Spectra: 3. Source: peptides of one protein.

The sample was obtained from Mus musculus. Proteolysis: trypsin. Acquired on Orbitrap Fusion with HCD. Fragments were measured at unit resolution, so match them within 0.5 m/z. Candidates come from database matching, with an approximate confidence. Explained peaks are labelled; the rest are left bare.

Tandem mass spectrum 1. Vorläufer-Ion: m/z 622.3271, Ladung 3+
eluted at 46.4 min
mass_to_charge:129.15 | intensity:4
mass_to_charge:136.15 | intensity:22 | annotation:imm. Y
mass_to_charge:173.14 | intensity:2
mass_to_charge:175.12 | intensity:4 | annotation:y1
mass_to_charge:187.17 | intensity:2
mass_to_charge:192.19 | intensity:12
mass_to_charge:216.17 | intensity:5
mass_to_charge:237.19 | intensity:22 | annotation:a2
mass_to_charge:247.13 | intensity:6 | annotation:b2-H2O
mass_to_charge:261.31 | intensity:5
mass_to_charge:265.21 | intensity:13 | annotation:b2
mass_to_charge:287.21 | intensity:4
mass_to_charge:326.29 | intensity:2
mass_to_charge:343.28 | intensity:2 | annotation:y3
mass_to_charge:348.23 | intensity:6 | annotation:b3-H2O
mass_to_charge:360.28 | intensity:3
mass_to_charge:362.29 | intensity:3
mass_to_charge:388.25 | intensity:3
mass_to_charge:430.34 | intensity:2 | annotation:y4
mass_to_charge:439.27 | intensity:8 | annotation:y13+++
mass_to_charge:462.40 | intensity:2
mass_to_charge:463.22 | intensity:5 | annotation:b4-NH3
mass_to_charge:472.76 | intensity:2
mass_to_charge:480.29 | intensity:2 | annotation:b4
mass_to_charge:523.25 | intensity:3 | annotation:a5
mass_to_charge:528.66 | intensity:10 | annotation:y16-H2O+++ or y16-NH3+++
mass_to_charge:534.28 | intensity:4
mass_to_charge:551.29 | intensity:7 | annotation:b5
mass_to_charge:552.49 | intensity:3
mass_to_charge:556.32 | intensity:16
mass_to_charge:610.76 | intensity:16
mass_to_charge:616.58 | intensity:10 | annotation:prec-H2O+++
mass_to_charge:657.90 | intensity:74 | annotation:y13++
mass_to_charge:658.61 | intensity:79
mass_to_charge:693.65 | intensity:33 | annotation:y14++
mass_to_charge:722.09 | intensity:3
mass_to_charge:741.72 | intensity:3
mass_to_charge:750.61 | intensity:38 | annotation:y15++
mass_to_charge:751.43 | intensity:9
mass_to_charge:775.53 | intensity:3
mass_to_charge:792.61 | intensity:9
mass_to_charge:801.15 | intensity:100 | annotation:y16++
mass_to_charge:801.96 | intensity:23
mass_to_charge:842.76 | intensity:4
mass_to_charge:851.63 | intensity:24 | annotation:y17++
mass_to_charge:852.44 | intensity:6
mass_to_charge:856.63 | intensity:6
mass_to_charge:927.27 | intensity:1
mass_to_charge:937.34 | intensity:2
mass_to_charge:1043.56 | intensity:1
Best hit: YTTNAPGGFRVASLSPAR
Reliability: 0.99

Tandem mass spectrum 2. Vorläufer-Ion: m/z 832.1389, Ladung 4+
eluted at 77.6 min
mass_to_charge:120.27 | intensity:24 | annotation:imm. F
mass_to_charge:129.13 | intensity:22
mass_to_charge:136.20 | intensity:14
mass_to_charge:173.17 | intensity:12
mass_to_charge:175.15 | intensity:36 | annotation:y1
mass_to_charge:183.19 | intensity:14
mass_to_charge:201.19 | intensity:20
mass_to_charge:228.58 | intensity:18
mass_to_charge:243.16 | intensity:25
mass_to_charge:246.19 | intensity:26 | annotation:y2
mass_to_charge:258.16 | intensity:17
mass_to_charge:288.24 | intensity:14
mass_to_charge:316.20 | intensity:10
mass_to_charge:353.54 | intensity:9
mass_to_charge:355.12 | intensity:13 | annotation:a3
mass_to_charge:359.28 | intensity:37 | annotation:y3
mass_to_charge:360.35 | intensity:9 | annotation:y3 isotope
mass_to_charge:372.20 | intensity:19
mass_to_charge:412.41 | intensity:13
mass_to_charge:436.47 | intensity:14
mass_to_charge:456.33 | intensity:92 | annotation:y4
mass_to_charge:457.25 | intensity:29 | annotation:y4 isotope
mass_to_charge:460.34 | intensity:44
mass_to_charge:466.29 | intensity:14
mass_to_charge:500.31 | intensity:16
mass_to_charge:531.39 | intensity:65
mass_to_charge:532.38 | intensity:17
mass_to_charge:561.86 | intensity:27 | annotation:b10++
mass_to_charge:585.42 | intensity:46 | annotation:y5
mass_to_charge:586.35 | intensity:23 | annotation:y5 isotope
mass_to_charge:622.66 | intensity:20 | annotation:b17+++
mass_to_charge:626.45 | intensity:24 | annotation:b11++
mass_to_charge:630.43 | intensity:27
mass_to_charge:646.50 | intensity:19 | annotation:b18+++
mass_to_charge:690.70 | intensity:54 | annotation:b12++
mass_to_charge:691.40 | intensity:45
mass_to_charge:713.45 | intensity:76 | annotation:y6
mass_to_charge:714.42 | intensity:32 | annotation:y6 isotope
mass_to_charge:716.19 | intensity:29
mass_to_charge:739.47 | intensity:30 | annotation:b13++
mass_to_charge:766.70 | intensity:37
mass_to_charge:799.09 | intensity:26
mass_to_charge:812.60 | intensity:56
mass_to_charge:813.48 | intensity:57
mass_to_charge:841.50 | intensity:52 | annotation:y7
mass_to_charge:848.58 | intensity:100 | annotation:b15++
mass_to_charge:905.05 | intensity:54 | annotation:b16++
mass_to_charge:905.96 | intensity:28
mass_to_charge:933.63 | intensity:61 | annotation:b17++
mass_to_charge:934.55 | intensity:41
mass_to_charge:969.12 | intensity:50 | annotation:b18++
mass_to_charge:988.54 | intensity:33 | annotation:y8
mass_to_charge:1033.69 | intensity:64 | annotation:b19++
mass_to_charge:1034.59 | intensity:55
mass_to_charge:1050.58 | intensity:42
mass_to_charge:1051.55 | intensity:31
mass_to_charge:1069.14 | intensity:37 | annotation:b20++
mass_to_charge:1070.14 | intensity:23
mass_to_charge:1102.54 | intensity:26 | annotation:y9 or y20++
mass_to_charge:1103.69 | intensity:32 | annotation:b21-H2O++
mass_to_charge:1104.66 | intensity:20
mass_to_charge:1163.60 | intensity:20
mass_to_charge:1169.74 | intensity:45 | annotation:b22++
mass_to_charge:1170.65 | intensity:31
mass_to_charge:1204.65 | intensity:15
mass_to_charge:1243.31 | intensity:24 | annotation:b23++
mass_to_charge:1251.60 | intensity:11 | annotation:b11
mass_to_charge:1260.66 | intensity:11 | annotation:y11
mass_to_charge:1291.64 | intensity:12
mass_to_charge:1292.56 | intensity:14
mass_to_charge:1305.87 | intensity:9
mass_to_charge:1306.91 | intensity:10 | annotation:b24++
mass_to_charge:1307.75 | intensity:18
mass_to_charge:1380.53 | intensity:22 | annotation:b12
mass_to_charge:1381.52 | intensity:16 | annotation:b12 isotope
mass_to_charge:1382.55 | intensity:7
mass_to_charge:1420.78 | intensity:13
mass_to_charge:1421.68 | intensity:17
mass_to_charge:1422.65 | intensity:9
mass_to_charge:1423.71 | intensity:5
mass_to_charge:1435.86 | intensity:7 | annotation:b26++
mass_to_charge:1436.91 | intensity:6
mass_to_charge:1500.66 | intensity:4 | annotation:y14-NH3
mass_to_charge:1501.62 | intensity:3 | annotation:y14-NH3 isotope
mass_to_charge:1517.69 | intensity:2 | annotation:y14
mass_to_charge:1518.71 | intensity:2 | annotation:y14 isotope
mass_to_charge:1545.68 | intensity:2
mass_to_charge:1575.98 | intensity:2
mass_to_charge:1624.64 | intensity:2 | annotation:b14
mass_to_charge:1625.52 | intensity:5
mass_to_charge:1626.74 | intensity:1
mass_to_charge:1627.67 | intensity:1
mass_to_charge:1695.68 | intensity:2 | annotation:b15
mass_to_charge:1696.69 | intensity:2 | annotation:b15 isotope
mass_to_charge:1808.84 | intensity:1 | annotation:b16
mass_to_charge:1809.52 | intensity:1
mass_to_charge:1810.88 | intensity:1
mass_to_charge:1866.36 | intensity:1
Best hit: [Gln->pyro-Glu]-QRDHGEVGMEEEPFALGAEASNFQQEPIAR
Reliability: 0.99

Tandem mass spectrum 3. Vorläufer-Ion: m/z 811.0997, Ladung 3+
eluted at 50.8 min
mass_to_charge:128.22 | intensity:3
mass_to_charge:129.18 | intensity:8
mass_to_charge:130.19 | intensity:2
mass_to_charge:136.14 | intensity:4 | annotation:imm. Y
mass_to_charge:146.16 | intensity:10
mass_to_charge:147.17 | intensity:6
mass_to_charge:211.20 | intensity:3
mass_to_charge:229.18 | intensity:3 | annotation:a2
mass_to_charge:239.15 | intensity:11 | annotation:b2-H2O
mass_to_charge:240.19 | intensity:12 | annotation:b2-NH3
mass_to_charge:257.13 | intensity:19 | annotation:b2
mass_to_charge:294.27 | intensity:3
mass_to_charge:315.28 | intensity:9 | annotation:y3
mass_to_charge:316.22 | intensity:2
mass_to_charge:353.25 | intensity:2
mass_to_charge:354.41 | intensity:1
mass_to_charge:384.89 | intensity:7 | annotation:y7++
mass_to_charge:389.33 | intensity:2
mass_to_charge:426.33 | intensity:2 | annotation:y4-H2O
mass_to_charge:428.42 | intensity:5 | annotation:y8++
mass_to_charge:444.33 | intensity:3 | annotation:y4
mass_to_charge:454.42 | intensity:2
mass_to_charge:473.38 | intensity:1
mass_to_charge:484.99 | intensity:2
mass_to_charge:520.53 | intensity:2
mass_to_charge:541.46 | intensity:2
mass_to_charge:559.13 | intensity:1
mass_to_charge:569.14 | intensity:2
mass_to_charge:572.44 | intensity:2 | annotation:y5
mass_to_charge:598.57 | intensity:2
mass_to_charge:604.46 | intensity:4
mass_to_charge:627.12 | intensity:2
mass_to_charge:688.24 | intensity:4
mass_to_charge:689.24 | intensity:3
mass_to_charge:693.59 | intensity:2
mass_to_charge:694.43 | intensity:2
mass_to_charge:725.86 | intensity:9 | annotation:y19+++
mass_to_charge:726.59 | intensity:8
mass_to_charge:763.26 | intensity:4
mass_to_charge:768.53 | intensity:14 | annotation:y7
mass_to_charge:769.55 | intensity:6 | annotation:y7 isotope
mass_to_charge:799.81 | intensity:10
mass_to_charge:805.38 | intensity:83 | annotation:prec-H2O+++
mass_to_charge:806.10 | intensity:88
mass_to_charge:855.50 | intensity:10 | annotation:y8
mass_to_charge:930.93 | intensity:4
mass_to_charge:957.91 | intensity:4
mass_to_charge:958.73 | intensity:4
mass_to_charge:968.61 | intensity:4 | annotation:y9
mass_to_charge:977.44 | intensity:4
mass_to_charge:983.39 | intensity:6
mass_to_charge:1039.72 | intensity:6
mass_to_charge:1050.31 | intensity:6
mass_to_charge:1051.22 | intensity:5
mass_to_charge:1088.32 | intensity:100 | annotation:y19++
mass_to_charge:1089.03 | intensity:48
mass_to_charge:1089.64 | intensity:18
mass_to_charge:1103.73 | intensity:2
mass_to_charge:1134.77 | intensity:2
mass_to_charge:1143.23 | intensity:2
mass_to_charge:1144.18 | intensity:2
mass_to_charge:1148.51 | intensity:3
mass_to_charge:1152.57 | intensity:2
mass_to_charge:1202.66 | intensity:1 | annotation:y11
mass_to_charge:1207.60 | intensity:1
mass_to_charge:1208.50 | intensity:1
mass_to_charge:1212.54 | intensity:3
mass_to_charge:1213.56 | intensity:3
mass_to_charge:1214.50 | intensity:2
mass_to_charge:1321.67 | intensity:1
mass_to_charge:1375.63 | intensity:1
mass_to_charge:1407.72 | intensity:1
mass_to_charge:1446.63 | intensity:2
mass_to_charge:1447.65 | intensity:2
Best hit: QQPYQMRPSLYALSPVKEPAK
Reliability: 0.99

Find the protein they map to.
Synaptopodin (Synpo, Q8CC35).

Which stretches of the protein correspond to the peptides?
QRDHGEVGMEEEPFALGAEASNFQQEPIAR (639-668), YTTNAPGGFRVASLSPAR (751-768), QQPYQMRPSLYALSPVKEPAK (792-812).

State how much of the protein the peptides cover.
7% of the sequence (69 out of 929 residues).